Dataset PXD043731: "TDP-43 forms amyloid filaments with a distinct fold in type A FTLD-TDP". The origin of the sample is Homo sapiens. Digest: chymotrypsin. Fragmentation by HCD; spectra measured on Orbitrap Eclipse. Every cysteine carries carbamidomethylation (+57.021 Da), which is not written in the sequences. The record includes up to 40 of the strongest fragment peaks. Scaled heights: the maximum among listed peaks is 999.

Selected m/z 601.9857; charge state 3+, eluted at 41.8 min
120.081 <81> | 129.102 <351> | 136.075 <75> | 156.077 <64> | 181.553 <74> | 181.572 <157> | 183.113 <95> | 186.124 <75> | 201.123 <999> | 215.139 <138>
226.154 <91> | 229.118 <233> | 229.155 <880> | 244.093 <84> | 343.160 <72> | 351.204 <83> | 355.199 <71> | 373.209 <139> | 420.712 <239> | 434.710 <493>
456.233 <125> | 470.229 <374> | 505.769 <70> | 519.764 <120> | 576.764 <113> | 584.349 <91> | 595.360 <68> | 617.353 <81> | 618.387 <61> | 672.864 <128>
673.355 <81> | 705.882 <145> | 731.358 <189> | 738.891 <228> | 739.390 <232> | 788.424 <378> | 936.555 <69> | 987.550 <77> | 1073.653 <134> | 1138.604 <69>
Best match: DLVDQCPKQIQKGKF
Certainty: fairly confident
Alternative assignments: -
Modifications: only the fixed ones | Theoretical neutral mass: 1802.9349 Da | Share of listed intensity explained: 36% | Cleavages seen: 4 of 14 | Protein: UMP-CMP kinase 2, mitochondrial (CMPK2, Q5EBM0) | Stretches of unproven order: D1-L2, D4-C6, P7-K12, G13-F15
Peaks accounted for:
ion	m/z
imm(F)	120.081
a2	201.123
b2	229.118
int. VDQ	343.160
y3	351.204
int. PKQIQ	595.360
y11-NH3^2	672.864
y12^2	738.891
y12^2 iso1	739.390
y13^2	788.424
y9	1073.653